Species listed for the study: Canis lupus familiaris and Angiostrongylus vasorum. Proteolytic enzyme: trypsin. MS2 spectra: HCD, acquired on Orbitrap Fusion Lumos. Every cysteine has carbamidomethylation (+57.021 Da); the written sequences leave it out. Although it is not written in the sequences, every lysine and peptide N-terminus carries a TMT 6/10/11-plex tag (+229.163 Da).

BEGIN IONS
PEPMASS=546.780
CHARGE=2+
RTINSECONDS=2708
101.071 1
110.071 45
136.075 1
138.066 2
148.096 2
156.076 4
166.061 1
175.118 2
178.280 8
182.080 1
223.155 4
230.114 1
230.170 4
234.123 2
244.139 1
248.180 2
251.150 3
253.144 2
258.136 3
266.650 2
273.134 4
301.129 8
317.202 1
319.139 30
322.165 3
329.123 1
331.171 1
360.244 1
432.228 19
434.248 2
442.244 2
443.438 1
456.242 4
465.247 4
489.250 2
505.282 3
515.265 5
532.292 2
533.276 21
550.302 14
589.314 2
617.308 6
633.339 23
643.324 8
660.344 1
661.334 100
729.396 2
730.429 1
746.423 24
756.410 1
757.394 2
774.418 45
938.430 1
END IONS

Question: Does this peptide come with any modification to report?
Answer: Negative.

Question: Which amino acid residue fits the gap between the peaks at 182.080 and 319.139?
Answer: The separation is 137.059, consistent with histidine (H) at residue mass 137.059.

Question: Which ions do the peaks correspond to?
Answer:
- y1 +Y, 182.080
- y2 +H, 319.139
- y5(2+) +TQL, 331.171
- b1 +S, 317.202
- b2 +D, 432.228
- b3 +T, 533.276
- b4 +Q, 661.334
- b5 +L, 774.418
- b6(2+) +H, 456.242
- y2-H2O, 301.129
- y5-H2O(2+), 322.165
- b3-H2O, 515.265
- b4-H2O, 643.324
- b5-H2O, 756.410
- b5-NH3, 757.394
- a3, 505.282
- a4, 633.339
- a5, 746.423
- int LH-CO, 223.155
- int TQ, 230.114
- int LH, 251.150
- immonium Q, 101.071
- immonium H, 110.071
- immonium Y, 136.075
- tag ion, 230.170

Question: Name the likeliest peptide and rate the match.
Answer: SDTQLHY [good]

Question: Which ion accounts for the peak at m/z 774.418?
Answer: m/z 774.418 is identified as b5, representing the first 5 residues (SDTQL), charge 1+.

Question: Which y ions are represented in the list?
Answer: y1, y2 and y5.

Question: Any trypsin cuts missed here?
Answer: The peptide contains none.

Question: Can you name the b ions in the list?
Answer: b1, b2, b3, b4, b5 and b6.